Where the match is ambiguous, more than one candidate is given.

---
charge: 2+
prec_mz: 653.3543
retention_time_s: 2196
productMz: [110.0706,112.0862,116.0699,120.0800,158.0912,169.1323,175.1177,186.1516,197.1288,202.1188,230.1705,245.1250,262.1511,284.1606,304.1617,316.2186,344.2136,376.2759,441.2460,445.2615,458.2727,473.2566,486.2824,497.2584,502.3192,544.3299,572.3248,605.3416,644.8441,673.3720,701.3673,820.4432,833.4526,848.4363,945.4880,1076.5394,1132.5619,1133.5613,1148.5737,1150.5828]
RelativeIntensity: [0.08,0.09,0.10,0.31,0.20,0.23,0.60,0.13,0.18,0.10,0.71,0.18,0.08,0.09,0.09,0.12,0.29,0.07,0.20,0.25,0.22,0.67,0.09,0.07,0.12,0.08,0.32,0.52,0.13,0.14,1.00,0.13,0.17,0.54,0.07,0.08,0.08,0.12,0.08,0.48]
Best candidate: [TMT6plex]-NEVEFPVSR
How sure: near certain
Could also be: -
Modifications: a TMT 6/10/11-plex tag on the N-terminus
Chemical formula: C55[13C]4H93N14[15N]O18
Bonds covered: 8 of 8
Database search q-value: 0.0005
From protein: Collagen alpha-5(VI) chain (Col6a5, A6H584)
Observed mass: 1304.694 Da
Identified fragments: 112.0862 -> imm R-NH3, 120.0800 -> imm F, 158.0912 -> y(1)-NH3, 169.1323 -> int PV-CO, 175.1177 -> y(1), 197.1288 -> int PV, 230.1705 -> tag ion, 245.1250 -> y(2)-NH3, 262.1511 -> y(2), 284.1606 -> int PVS, 316.2186 -> a(1), 344.2136 -> b(1), 441.2460 -> y(4)-NH3, 445.2615 -> a(2), 458.2727 -> y(4), 473.2566 -> b(2), 544.3299 -> a(3), 572.3248 -> b(3), 605.3416 -> y(5), 644.8441 -> precursor-NH3++, 673.3720 -> a(4), 701.3673 -> b(4), 820.4432 -> a(5), 833.4526 -> y(7), 848.4363 -> b(5), 945.4880 -> b(6)

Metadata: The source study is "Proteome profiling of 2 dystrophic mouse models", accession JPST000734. Source species: Mus musculus. Conditions of this sample: strain: C57BL/6 background; material: tibialis anterior muscle; health: mixed: healthy and Duchenne muscular dystrophy models; multiplexed genotypes: wild type, mdx, mdx52 (3 mice each); fraction: IEF fraction 47. For digestion, trypsin was used. Acquisition: HCD on Q Exactive.